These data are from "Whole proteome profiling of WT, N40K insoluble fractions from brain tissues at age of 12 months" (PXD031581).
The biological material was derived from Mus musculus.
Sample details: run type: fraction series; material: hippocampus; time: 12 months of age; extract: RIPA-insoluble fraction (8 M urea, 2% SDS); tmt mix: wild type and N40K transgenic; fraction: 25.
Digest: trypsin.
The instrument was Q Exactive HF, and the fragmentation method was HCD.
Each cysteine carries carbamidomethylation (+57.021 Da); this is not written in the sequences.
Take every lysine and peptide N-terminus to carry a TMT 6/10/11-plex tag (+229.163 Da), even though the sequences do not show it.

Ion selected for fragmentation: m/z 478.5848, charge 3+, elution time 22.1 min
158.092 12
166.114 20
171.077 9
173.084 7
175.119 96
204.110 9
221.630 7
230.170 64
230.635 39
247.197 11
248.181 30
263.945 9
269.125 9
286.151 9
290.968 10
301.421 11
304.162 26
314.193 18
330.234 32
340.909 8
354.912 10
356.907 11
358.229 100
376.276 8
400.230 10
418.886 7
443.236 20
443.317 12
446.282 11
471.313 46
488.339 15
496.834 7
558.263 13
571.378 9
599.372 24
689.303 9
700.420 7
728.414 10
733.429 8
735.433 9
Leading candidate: QLQEMDERR (high, 99%)
Chemical formula: C55[13C]4H101N18[15N]O20S
Monoisotopic mass: 1432.7296 Da
Bond coverage: 7 of 8
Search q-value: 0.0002
Taxon: Mus musculus
Neutral mass: 1432.733 Da
Order taken from the database: M5-D6
Peak labels:
158.092 12 y1-NH3
166.114 20 y2 2+
171.077 9 n/a
173.084 7 n/a
175.119 96 y1
204.110 9 n/a
221.630 7 y3-H2O 2+
230.170 64 intact tag
230.635 39 y3 2+
247.197 11 n/a
248.181 30 n/a
263.945 9 n/a
269.125 9 n/a
286.151 9 int(ER)
290.968 10 n/a
301.421 11 n/a
304.162 26 n/a
314.193 18 y2-NH3
330.234 32 a1
340.909 8 n/a
354.912 10 n/a
356.907 11 n/a
358.229 100 b1
376.276 8 n/a
400.230 10 n/a
418.886 7 n/a
443.236 20 y3-NH3
443.317 12 a2
446.282 11 n/a
471.313 46 b2
488.339 15 n/a
496.834 7 n/a
558.263 13 y4-NH3
571.378 9 a3
599.372 24 b3
689.303 9 y5-NH3
700.420 7 a4
728.414 10 b4
733.429 8 n/a
735.433 9 n/a